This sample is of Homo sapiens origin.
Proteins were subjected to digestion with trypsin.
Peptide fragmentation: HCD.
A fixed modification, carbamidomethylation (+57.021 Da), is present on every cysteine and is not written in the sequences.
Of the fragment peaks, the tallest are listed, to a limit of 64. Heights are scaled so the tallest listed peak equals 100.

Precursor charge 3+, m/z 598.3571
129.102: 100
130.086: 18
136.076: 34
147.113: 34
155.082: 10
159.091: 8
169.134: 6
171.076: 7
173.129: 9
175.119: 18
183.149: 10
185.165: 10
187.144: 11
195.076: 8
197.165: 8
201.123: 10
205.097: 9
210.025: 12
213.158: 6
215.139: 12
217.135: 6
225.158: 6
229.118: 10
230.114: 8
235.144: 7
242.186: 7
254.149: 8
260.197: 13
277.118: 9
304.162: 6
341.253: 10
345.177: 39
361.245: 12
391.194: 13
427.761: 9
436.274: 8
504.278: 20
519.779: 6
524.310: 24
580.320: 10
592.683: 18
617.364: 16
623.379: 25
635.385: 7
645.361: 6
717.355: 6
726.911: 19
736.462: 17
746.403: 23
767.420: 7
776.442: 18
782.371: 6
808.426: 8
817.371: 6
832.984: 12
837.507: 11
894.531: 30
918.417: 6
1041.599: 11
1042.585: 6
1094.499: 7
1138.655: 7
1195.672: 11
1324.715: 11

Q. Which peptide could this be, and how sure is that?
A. KLVKEGPFGTLVYTIK
How sure: very strong, 99%

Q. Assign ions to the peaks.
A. 129.102: y1-H2O; 130.086: y1-NH3; 136.076: immonium Y; 147.113: y1; 155.082: internal GP; 185.165: internal LV-CO; 187.144: internal TL-CO; 205.097: internal FG; 213.158: internal LV; 215.139: internal TL; 225.158: b2-NH3; 242.186: b2; 260.197: y2; 341.253: b3; 361.245: y3; 524.310: y4; 592.683: p-NH3^3+; 623.379: y5; 635.385: b12^2+; 726.911: y13^2+; 736.462: y6; 776.442: y14^2+; 832.984: y15^2+; 837.507: y7; 894.531: y8; 1041.599: y9; 1138.655: y10; 1195.672: y11; 1324.715: y12

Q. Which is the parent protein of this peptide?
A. Metalloproteinase inhibitor 3 (TIMP3, P35625), residues 50 to 65.

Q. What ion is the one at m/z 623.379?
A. Ion: y5. m/z: 623.379. Corresponds to the last 5 residues (VYTIK), charge 1+.